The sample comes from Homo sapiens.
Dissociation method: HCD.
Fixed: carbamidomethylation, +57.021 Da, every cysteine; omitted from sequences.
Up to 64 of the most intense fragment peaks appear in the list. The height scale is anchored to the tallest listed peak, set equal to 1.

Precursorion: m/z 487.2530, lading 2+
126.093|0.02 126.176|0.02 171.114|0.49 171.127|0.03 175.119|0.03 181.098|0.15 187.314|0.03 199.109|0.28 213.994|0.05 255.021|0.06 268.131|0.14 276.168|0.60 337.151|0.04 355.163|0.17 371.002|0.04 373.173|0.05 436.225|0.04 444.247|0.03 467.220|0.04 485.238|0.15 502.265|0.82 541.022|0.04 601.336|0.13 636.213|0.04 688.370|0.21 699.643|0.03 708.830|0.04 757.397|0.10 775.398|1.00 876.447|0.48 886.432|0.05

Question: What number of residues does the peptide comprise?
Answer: Residue count: 9.

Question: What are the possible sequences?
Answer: PTSSVPETR (confidence 99%)

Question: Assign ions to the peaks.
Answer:
a2+ 171.114
y1+ 175.119
b2-H2O+ 181.098
b2+ 199.109
b3-H2O+ 268.131
y2+ 276.168
b4-H2O+ 355.163
b4+ 373.173
y4-NH3+ 485.238
y4+ 502.265
y5+ 601.336
y6+ 688.370
y7+ 775.398
y8+ 876.447

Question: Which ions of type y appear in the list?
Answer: y1, y2, y4, y5, y6, y7 and y8.